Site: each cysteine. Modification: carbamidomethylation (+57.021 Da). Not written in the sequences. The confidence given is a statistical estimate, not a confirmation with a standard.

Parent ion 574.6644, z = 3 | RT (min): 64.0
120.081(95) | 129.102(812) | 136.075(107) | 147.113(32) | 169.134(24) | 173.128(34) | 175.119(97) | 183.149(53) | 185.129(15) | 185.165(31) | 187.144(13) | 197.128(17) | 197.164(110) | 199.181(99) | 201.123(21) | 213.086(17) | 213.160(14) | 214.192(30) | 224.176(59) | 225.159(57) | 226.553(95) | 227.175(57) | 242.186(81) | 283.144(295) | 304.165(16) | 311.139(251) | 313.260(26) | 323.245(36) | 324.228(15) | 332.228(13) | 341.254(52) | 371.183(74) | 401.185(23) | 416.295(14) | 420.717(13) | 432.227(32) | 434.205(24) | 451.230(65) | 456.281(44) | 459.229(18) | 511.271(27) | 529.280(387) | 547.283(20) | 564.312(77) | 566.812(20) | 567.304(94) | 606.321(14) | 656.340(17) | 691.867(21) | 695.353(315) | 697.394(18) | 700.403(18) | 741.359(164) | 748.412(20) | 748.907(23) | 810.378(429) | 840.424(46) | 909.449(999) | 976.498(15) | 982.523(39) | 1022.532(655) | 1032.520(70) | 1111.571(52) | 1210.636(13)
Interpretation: ILLATVEGDIHDIGKK 90%
Modifications: none | Molecular formula: C77H132N20O24 | Theoretical neutral mass: 1720.9723 Da | Error: -0.6 ppm | Source protein: Methionine synthase (Ferpe_0975, H9UC42) | Position in protein: 665-680 | Protein's organism: Fervidobacterium pennivorans | Neutral mass: 1720.971 Da
Ion assignments: 129.102 -> y1-H2O; 147.113 -> y1; 199.181 -> a2; 227.175 -> b2; 332.228 -> y3; 547.283 -> y10-H2O^2+; 656.340 -> y12^2+; 691.867 -> y13^2+; 697.394 -> y6; 748.412 -> y14^2+; 982.523 -> y9; 1111.571 -> y10; 1210.636 -> y11

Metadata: Organism: Fervidobacterium pennivorans DSM 9078. Proteins were extracted by bead-beating, briefly run into SDS-PAGE as a single band, alkylated and digested with trypsin. Peptides were analysed on an Orbitrap Exploris 480 in data-dependent mode and quantified by spectral counting. Sample conditions: strain: DSM 9078; genome: CP003260. Proteins were subjected to digestion with trypsin. The data come from Orbitrap Exploris 480.